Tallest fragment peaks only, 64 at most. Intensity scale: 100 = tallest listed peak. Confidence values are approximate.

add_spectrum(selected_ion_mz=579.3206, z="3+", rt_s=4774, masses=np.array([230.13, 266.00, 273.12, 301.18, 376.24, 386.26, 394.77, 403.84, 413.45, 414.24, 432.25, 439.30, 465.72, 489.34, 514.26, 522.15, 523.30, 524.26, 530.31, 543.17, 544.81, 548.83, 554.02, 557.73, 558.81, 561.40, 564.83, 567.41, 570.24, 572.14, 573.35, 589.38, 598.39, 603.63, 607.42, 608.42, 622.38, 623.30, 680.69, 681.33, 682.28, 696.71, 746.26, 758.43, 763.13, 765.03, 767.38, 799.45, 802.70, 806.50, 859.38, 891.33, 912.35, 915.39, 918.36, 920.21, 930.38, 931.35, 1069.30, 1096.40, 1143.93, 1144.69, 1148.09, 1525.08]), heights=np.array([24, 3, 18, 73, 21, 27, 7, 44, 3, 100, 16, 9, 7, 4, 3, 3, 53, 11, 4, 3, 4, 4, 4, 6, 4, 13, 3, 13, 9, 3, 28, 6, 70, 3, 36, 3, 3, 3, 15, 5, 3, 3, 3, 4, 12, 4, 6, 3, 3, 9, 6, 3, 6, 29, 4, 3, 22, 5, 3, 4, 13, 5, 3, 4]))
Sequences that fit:
  TTAAGGESALAPSVFK[+229.1629] [0.99]
Modifications: a TMT 6/10/11-plex tag on K16 | Theoretical neutral mass: 1734.9355 Da | Precursor mass error: +2.6 ppm | Matched intensity: 50% | Bonds covered: 10 of 15 | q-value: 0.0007 | From protein: Microtubule-associated protein 2 (MAP2, P11137) | Organism: Homo sapiens | Neutral mass: 1734.940 Da | Order not shown by the fragments: E7-A9
Marked peaks:
598.39	b14-H2O++
523.30	y2
403.84	y5++
607.42	b14++
573.35	precursor-H2O+++
230.13	b6++
930.38	b11
376.24	y1
680.69	b15++
524.26	y2 isotope
439.30	y6++
570.24	b7-H2O
806.50	y5
465.72	b11++
767.38	y14++
859.38	b10
912.35	b11-H2O
557.73	b13++
931.35	b11 isotope
548.83	b13-H2O++
758.43	y14-H2O++
1096.40	b13-H2O
746.26	b9
514.26	b12++
696.71	y12++
622.38	y3

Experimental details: The sample was obtained from Homo sapiens. Digestion was done with trypsin. Instrument and fragmentation method: Orbitrap Fusion, CID. MS2 resolution: low (0.5 m/z tolerance).